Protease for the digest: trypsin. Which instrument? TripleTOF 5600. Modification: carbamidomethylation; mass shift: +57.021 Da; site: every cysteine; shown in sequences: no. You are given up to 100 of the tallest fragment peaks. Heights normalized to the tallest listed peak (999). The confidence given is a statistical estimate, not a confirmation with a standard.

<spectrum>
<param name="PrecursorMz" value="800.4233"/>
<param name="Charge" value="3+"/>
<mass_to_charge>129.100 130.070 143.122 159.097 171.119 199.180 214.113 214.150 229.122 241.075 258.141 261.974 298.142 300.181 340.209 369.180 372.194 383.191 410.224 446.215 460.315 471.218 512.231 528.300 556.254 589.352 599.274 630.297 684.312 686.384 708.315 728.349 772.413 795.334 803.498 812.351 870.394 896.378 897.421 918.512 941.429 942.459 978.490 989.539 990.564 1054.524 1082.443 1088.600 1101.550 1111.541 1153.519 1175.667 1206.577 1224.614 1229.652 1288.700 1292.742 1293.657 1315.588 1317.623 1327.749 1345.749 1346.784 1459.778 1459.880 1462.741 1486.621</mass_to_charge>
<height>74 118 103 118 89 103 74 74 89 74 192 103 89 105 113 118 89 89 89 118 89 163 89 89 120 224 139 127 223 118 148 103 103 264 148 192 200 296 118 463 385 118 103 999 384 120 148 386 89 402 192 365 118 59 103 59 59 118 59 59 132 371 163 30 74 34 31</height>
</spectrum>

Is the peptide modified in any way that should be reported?
Yes. On the peptide: oxidation on M1.

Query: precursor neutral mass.
2398.248 Da, found by subtracting 1.00728 from the m/z and multiplying the difference by 3.

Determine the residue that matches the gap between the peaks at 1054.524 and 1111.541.
The two peaks differ by 57.017; this matches glycine (G), residue mass 57.021.

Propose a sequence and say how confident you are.
M[Oxidation]KGYTSWAIGLSVADLTESILK - 99%

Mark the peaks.
460.315 y4 | 589.352 y5 | 803.498 y7 | 918.512 y8 | 989.539 y9 | 1088.600 y10 | 1175.667 y11 | 1345.749 y13 | 684.312 b6 | 870.394 b7 | 941.429 b8 | 471.218 b8++ | 1054.524 b9 | 1111.541 b10 | 1224.614 b11 | 1327.749 y13-H2O | 1206.577 b11-H2O | 1293.657 b12-H2O | 229.122 internal DL

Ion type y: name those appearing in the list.
y4, y5, y7, y8, y9, y10, y11 and y13.

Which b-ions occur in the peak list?
b6, b7, b8, b9, b10 and b11.